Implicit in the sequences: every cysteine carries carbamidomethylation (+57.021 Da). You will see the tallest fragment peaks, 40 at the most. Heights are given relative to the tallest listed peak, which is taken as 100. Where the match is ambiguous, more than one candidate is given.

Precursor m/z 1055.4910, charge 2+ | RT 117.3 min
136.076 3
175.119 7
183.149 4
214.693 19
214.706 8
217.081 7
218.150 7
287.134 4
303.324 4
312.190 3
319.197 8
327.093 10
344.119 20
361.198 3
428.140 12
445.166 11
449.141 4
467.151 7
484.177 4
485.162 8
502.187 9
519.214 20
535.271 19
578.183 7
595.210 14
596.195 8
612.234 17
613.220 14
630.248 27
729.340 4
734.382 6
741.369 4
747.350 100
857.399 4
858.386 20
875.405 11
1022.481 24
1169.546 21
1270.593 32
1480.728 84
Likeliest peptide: NGGDTGQPITFFQPDSETAK [very strong, 99%]
Elemental formula: C91H136N24O34
Calculated monoisotopic mass: 2108.9651 Da
Precursor mass error: +1.1 ppm
Intensity explained: 81%
Bond coverage: 12 of 19
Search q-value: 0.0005
Measured neutral mass: 2108.967 Da
Residues the ladder does not order: N1-D4, P8-I9, P14-D15, S16-E17, A19-K20
Fragment annotation: 217.08: internal DT, 218.15: y(2)+, 287.13: internal TGQ, 312.19: internal PIT, 319.20: y(3)+, 327.09: b(4)-NH3+, 344.12: b(4)+, 428.14: b(5)-NH3+, 445.17: b(5)+, 484.18: b(6)-H2O+, 485.16: b(6)-NH3+, 502.19: b(6)+, 535.27: y(5)+, 612.23: b(7)-H2O+, 613.22: b(7)-NH3+, 630.25: b(7)+, 729.34: y(7)-H2O+, 734.38: internal PITFFQ, 747.35: y(7)+, 857.40: y(8)-H2O+, 858.39: y(8)-NH3+, 875.41: y(8)+, 1022.48: y(9)+, 1169.55: y(10)+, 1270.59: y(11)+, 1480.73: y(13)+

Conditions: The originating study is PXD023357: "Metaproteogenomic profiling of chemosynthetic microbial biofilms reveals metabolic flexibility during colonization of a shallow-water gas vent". Sample details: organism: microbial mat metagenome (Epsilon- and Gammaproteobacteria); material: filamentous microbial biofilm; setting: shallow-water marine gas vent, about 3 m depth; extract: total protein, Laemmli buffer and urea, in-gel trypsin digest; method: label-free nanoLC-MS/MS, C18, Q Exactive HF, data-dependent acquisition. Proteins were proteolysed with trypsin.